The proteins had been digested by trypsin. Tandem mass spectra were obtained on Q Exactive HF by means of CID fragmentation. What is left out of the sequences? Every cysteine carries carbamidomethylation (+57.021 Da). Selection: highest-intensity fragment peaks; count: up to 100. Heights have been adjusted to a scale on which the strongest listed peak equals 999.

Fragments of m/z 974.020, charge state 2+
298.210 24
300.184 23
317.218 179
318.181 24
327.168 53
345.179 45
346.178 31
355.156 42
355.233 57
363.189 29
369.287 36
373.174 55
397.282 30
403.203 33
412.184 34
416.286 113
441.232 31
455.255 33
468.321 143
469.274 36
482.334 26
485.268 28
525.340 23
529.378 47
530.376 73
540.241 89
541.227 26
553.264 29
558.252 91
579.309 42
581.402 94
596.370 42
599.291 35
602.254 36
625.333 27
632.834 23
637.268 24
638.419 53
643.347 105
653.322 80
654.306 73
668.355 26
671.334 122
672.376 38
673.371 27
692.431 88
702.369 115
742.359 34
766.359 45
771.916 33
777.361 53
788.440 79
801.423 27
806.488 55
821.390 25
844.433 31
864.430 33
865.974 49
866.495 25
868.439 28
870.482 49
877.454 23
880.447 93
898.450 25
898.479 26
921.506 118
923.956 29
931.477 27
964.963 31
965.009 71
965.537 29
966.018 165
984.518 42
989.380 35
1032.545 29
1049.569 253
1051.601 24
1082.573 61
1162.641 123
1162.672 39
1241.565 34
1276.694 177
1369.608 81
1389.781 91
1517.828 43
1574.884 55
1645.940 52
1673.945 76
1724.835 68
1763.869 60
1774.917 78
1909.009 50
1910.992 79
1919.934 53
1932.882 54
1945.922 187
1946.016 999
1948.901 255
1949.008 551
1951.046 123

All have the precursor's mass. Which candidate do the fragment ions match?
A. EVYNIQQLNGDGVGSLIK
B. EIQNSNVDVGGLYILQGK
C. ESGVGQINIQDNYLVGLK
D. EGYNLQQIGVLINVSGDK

Chosen: C (ESGVGQINIQDNYLVGLK). b and y ion matches: 1 for A, 1 for B, 18 for C and 0 for D.

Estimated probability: 0.99
Peaks accounted for: 317.218 = y3; 416.286 = y4; 529.378 = y5; 692.431 = y6; 806.488 = y7; 921.506 = y8; 1049.569 = y9; 1162.641 = y10; 1276.694 = y11; 1389.781 = y12; 1517.828 = y13; 1574.884 = y14; 1673.945 = y15; 865.974 = y16^2; 373.174 = b4; 558.252 = b6; 671.334 = b7; 898.450 = b9; 1032.545 = y9-17; 355.156 = b4-18; 412.184 = b5-18; 540.241 = b6-18; 541.227 = b6-17; 653.322 = b7-18; 654.306 = b7-17; 880.447 = b9-18; 345.179 = a4; 965.009 = parent-18^2; 469.274 = internal-QINI